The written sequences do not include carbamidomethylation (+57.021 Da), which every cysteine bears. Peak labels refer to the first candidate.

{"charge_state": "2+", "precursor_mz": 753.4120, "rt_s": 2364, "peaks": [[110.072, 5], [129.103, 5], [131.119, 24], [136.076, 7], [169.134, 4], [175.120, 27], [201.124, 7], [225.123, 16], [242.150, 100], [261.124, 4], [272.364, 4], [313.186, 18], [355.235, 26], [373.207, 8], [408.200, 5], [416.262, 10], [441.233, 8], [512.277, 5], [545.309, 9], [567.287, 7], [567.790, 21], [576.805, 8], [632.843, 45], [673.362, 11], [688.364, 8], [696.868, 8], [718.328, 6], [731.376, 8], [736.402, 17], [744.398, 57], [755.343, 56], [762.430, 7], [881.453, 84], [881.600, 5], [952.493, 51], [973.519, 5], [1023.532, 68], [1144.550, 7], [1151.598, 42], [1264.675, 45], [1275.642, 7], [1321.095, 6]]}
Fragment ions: y1 (175.12) | y3 (416.26) | y4 (545.31) | y5 (673.36) | y6 (744.40) | y7 (881.45) | y7^2+ (441.23) | y8 (952.49) | y9 (1023.53) | y9^2+ (512.28) | y10 (1151.60) | y11 (1264.68) | y11^2+ (632.84) | y12^2+ (696.87) | b2 (242.15) | b3 (355.24) | b7 (762.43) | y10-18^2+ (567.29) | y10-17^2+ (567.79) | y12-17^2+ (688.36) | b2-17 (225.12) | b7-17^2+ (373.21) | internal LQA (313.19) | internal QAAH (408.20) | immonium H (110.07)
Proposed sequence: LQLQAAHAQEQIR (secure)
Modifications: none; Formula: C64H108N22O20; Error: -1.0 ppm; Matched intensity: 79%; Bond coverage: 11 of 12; Protein's organism: Homo sapiens; Neutral mass: 1504.809 Da; Order not fixed by the main ion series: Q11-I12

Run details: Sample origin: Homo sapiens. The data were collected using HCD fragmentation.